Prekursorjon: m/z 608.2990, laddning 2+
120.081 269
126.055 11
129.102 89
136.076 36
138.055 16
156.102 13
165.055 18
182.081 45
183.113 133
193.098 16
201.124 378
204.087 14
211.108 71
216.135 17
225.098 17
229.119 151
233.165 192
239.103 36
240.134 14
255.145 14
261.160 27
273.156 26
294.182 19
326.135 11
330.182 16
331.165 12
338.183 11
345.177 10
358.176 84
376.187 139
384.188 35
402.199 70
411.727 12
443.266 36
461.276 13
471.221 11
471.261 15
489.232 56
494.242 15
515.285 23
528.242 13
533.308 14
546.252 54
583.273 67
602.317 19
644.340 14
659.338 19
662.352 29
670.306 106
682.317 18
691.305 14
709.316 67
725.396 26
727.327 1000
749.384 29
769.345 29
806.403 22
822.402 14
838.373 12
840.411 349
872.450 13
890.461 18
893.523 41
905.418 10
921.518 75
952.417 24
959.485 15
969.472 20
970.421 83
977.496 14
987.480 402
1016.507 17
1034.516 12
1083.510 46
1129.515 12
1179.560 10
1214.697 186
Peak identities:
182.081 y1
239.103 y2
326.135 y3
583.273 y5
670.306 y6
727.327 y7
840.411 y8
987.480 y9
494.242 y9²⁺
229.119 b2
376.187 b3
890.461 b8
977.496 b9
1034.516 b10
709.316 y7-H2O
822.402 y8-H2O
969.472 y9-H2O
211.108 b2-H2O
358.176 b3-H2O
471.261 b4-H2O
872.450 b8-H2O
959.485 b9-H2O
1016.507 b10-H2O
201.124 a2
216.135 internal SK
233.165 internal FI-CO
255.145 internal GSK-H2O
261.160 internal FI
273.156 internal GSK
345.177 internal SKE
402.199 internal GSKE
120.081 immonium F
136.076 immonium Y
Putative peptide: EVFIGSKESGY
Assignment confidence: almost certain
Modified residues: none; Elemental formula: C55H82N12O19; Calculated monoisotopic mass: 1214.5819 Da; Error: +1.3 ppm; Intensity explained: 73%; Source protein: Arf-GAP with dual PH domain-containing protein 1 (ADAP1, O75689); Residues: 296-306; Residues whose order the peaks leave open: E1-V2, K7-E8

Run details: The origin of the sample is Homo sapiens. The sample: material: primary tumor tissue (colon); clinical group: colorectal adenocarcinoma; extract: HLA class I peptides (W6/32 immunoprecipitation). The peptides went into the measurement without being digested by a protease. The measurements were made on Orbitrap Ascend.